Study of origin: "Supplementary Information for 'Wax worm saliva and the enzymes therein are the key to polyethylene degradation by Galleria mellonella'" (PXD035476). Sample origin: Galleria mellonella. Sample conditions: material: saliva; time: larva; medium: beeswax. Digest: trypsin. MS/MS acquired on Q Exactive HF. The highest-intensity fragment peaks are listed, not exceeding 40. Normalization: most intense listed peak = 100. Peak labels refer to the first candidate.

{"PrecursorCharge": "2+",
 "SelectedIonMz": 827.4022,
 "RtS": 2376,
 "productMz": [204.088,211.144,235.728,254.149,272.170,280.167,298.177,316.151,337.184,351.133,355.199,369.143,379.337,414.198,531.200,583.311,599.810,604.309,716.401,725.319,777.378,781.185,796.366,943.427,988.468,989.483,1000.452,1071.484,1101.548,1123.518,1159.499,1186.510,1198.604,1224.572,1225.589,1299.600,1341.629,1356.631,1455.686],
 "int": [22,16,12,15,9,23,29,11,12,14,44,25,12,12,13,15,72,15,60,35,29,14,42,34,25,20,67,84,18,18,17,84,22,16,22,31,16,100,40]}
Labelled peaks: 725.319 [y6]; 796.366 [y7]; 943.427 [y8]; 1000.452 [y9]; 1071.484 [y10]; 1186.510 [y11]; 1299.600 [y12]; 1356.631 [y13]; 1455.686 [y14]; 298.177 [b3]; 355.199 [b4]; 583.311 [b6]; 280.167 [b3-H2O]; 337.184 [b4-H2O]; 254.149 [int(PVG)]
ID: TPVGLDAGFAGYGTD[Carbamidomethyl]R (65%)
Neutral mass: 1652.790 Da